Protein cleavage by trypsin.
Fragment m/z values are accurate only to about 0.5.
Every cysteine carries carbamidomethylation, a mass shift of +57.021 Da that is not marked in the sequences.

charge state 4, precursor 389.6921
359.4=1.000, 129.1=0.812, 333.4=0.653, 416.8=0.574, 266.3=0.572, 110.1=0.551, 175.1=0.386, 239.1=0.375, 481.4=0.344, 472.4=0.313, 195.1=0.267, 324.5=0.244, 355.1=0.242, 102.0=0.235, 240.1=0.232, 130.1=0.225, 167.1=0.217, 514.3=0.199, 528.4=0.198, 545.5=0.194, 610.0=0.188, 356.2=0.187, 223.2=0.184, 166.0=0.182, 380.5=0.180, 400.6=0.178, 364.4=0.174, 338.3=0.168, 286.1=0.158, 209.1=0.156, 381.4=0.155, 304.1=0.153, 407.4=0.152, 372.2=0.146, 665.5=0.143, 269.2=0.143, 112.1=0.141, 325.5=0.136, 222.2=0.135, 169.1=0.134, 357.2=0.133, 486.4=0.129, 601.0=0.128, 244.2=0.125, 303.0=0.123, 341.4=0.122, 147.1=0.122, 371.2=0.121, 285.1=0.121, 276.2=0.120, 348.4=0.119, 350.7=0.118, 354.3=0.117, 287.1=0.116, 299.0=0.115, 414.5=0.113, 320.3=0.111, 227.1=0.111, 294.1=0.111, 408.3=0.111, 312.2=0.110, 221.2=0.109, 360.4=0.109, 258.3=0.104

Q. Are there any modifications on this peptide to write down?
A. Modifications to report: none.

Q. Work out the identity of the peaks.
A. 175.1 -> y1 +R, 304.1 -> y2 +E, 266.3 -> y4^2+ +AR, 359.4 -> y6^2+ +GE, 416.8 -> y7^2+ +D, 481.4 -> y8^2+ +E, 545.5 -> y9^2+ +K, 610.0 -> y10^2+ +E, 239.1 -> b2 +TH, 338.3 -> b3 +V, 110.1 -> imm. H

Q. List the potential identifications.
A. THVEKEDGEARER (prob. 99%)

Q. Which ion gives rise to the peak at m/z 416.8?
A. The ion y7^2+ gives the peak at m/z 416.8; it corresponds to the last 7 residues (DGEARER), charge 2+.

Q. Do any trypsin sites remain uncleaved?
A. Cleavage did not occur after K5 and R11; the total is 2.

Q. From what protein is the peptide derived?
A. SNW domain-containing protein 1 (Snw1, Q9CSN1), residues 340 to 352.

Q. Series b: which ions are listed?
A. b2 and b3.